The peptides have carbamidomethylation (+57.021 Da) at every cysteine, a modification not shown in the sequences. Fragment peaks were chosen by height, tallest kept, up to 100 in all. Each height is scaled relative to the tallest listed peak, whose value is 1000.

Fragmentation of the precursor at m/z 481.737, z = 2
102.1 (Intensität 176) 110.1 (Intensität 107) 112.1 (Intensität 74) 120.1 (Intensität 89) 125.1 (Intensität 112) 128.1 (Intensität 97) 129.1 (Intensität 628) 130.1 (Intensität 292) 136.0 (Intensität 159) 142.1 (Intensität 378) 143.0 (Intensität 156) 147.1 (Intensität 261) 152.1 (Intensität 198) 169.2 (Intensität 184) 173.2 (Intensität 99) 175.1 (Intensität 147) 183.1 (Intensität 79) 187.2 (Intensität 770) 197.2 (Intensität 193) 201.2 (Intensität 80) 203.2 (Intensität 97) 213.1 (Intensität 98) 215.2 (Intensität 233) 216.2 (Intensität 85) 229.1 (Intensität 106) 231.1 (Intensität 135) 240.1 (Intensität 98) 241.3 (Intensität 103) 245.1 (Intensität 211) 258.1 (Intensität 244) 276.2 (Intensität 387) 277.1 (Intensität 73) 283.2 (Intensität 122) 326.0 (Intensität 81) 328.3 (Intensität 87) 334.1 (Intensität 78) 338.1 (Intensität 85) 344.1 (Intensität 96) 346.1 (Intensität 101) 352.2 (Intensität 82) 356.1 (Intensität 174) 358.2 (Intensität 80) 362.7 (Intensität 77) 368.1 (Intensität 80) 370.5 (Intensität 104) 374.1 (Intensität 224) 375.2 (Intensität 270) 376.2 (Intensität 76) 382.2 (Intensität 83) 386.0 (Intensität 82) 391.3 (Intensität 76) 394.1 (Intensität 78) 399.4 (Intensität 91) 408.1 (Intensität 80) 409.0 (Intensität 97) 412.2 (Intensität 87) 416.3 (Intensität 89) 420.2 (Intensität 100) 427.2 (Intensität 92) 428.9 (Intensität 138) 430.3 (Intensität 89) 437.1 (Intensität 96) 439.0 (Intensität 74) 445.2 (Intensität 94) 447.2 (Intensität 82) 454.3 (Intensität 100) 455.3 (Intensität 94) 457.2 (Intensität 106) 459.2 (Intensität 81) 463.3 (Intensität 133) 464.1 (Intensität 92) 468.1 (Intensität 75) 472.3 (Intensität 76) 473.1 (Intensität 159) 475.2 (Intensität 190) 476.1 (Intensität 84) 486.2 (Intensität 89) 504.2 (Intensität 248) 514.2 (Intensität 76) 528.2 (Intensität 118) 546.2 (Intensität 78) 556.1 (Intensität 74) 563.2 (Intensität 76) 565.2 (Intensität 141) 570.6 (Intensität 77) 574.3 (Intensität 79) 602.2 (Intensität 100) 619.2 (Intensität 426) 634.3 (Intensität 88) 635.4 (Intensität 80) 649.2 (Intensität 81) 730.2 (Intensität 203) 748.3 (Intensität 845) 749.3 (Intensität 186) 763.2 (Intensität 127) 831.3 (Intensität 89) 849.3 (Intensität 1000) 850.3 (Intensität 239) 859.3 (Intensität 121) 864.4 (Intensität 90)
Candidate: ITQ(deam)N(deam)EIDK (almost certain)
Formula: C40H67N9O18 | Precursor neutral mass: 961.459 Da
Peak annotations:
- 147.1: y(1)
- 375.2: y(3)
- 504.2: y(4)
- 619.2: y(5)
- 748.3: y(6)
- 849.3: y(7)
- 215.2: b(2)
- 344.1: b(3)
- 459.2: b(4)
- 129.1: y(1)-18
- 245.1: y(2)-17
- 358.2: y(3)-17
- 486.2: y(4)-18
- 602.2: y(5)-17
- 730.2: y(6)-18
- 831.3: y(7)-18
- 197.2: b(2)-18
- 326.0: b(3)-18
- 187.2: a(2)
- 376.2: y(3) isotope
- 749.3: y(6) isotope
- 850.3: y(7) isotope

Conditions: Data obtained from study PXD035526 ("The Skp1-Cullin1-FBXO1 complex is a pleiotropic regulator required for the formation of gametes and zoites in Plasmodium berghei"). Sample from Plasmodium berghei anka. Conditions of this sample: strain: ANKA; extract: anti-HA co-immunoprecipitation. Fragment masses are of low resolution, good to about 0.5 m/z.